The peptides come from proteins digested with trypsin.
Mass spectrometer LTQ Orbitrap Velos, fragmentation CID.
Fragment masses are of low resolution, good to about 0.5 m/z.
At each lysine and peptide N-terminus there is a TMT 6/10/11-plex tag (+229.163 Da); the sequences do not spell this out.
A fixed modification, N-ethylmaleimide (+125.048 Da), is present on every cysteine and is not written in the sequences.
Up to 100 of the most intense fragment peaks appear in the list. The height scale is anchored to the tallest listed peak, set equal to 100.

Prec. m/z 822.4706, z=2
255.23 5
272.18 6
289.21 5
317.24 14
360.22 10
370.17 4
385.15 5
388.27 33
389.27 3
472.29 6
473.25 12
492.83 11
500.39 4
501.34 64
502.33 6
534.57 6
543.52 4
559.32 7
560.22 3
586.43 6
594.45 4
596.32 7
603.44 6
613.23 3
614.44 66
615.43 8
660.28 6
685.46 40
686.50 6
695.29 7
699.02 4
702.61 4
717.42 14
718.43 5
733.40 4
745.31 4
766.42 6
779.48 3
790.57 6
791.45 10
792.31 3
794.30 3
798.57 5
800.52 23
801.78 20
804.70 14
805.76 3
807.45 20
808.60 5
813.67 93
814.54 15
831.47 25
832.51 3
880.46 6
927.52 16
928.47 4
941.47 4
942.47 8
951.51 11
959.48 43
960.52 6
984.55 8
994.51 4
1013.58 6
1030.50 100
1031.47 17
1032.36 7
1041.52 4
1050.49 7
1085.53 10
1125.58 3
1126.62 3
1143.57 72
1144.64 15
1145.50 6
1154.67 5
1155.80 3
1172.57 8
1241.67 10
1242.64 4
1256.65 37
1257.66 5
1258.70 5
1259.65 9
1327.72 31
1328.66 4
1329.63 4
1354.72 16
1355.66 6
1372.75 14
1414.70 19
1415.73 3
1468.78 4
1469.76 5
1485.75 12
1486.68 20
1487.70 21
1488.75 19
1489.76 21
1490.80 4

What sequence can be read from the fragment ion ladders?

Converting the precursor at m/z 822.4706 (2+) to neutral mass gives 1642.927 Da.

The y ladder begins at 19.018 (water plus a proton) and is read from the C-terminus:
y2 272.18: +253.16 = a gap that could be P + R
y3 385.15: +112.97 = L/I
y4 472.29: +87.14 = S
y5 559.32: +87.03 = S
y6 660.28: +100.96 = T
y7 717.42: +57.14 = G
y8 831.47: +114.05 = N
y9 959.48: +128.01 = Q
y10 1030.50: +71.02 = A
y11 1143.57: +113.07 = L/I
y12 1256.65: +113.08 = L/I
y13 1327.72: +71.07 = A
MH+ exceeds the last y ion by 316.21, corresponding to S with the terminal +229.16

b ions, from the N-terminus, starting at a proton (1.007):
b1 317.24: +316.23 = S with the terminal +229.16
b2 388.27: +71.03 = A
b3 501.34: +113.07 = L/I
b4 614.44: +113.10 = L/I
b5 685.46: +71.02 = A
b7 927.52: +242.06 = a gap that could be E + L/I, or N + Q
b8 984.55: +57.03 = G
b9 1085.53: +100.98 = T
b10 1172.57: +87.04 = S
b11 1259.65: +87.08 = S
b12 1372.75: +113.10 = L/I
b13 1469.76: +97.01 = P
How far from the last b ion to MH+ minus water? 156.16 = R

The match is SALLAQNGTSSLPR (calculated mass 1642.921 Da). These steps cannot tell L from I.

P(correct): 99%
Annotated peaks:
ion	m/z
y2-NH3	255.23
y2	272.18
a1	289.21
b1	317.24
a2	360.22
b2-H2O	370.17
y3	385.15
b2	388.27
b2 isotope	389.27
y4	472.29
a3	473.25
b3	501.34
b3 isotope	502.33
y5	559.32
y5 isotope	560.22
a4	586.43
b4-H2O	596.32
b4	614.44
b4 isotope	615.43
y6	660.28
b5	685.46
b5 isotope	686.50
y7	717.42
y7 isotope	718.43
p-H2O++	813.67
y8	831.47
y8 isotope	832.51
b7	927.52
b7 isotope	928.47
y9-H2O	941.47
y9-NH3	942.47
y9	959.48
y9 isotope	960.52
b8	984.55
y10-NH3	1013.58
y10	1030.50
y10 isotope	1031.47
b9	1085.53
y11-H2O	1125.58
y11	1143.57
y11 isotope	1144.64
b10-H2O	1154.67
b10-H2O isotope	1155.80
b10	1172.57
b11-H2O	1241.67
y12	1256.65
y12 isotope	1257.66
b11	1259.65
y13	1327.72
y13 isotope	1328.66
b12-H2O	1354.72
b12	1372.75
b13	1469.76